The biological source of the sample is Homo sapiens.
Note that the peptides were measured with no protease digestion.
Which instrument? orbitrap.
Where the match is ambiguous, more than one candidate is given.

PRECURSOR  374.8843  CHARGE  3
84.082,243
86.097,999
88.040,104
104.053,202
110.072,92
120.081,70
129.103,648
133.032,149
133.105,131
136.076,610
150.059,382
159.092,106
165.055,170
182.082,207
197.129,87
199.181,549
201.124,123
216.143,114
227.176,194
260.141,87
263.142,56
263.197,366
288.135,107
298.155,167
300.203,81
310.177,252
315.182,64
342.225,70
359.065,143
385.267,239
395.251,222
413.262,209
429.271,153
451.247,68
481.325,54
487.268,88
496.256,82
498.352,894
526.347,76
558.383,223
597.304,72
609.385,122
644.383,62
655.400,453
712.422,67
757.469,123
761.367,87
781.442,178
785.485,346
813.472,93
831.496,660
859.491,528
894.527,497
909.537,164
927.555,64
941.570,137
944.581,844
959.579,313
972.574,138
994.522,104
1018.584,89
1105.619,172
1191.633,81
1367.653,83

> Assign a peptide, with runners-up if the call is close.
GRKALTWKY
Chance of being right: 99%

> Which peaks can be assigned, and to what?
86.097 [Imm-L/I]; 498.352 [a5]; 136.076 [Imm-Y]; 310.177 [y2]; 84.082 [Imm-K-17]; 385.267 [a4]; 395.251 [b4-18]; 413.262 [b4]; 182.082 [y1]; 941.570 [b8]; 609.385 [b6-18]; 159.092 [Imm-W]; 813.472 [b7]; 496.256 [y3]; 526.347 [b5]; 597.304 [y4]; 342.225 [b3]

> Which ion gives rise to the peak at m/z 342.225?
Ion b3 is the peak at m/z 342.225: the first 3 residues (GRK), charge 1+.

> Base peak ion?
The ion Imm-L/I gives the peak at m/z 86.097; it corresponds to the immonium ion of leucine or isoleucine.

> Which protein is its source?
F-box only protein 21 (FBXO21, O94952), residues 156 to 164.

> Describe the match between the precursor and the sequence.
Theoretical m/z = 374.8855, thus error = -3.1 ppm.